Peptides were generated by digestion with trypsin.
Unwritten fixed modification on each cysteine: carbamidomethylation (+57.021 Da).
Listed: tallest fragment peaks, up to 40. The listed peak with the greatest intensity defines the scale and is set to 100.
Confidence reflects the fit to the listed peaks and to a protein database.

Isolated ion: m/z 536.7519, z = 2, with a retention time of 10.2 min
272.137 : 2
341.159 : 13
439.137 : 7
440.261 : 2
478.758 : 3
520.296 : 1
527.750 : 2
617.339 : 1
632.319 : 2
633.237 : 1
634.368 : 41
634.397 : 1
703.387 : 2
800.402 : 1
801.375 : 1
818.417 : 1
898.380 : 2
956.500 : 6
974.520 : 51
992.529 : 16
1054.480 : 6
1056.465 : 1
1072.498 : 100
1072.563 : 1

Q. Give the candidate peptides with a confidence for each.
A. RDS[Phospho]PPPPAR [secure]

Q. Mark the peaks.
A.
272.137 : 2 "b2"
341.159 : 13 "b3-H3PO4"
439.137 : 7 "b3"
440.261 : 2 "y4"
478.758 : 3 "?"
520.296 : 1 "y5-NH3"
527.750 : 2 "prec-H2O^2+"
617.339 : 1 "y6-NH3"
632.319 : 2 "b6-H3PO4"
633.237 : 1 "b5"
634.368 : 41 "y6"
634.397 : 1 "?"
703.387 : 2 "y7-H3PO4"
800.402 : 1 "b8-H3PO4"
801.375 : 1 "y7"
818.417 : 1 "y8-H3PO4"
898.380 : 2 "b8"
956.500 : 6 "?"
974.520 : 51 "?"
992.529 : 16 "?"
1054.480 : 6 "?"
1056.465 : 1 "?"
1072.498 : 100 "prec"
1072.563 : 1 "?"

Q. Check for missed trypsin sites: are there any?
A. No cut occurred after R1, so the count is 1.

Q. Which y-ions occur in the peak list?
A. y4, y6 and y7.